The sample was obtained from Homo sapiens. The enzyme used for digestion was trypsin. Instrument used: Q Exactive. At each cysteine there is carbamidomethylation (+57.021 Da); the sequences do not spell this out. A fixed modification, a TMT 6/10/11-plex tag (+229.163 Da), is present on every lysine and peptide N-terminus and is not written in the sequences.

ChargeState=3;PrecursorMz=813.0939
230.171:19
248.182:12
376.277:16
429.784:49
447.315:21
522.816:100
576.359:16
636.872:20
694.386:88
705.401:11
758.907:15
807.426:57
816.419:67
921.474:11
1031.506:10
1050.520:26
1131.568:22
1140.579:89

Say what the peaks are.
{"y1+": 376.277, "y2+": 447.315, "y3+": 576.359, "y4+": 705.401, "y6+": 921.474, "y7+": 1050.520, "b3++": 429.784, "b5++": 522.816, "b7++": 636.872, "b8++": 694.386, "b9++": 758.907, "b10++": 816.419, "b14++": 1031.506, "precursor-NH3+++": 807.426, "cleaved tag": 230.171}

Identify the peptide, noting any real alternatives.
RKDADVEDEDTEEAK (prob. 0.99)

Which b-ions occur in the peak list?
b3, b5, b7, b8, b9, b10 and b14.

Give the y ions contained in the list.
y1, y2, y3, y4, y6 and y7.

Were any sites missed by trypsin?
Cleavage did not occur after R1 and K2; the total is 2.

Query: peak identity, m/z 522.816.
The ion b5++ gives the peak at m/z 522.816; it corresponds to the first 5 residues (RKDAD), charge 2+.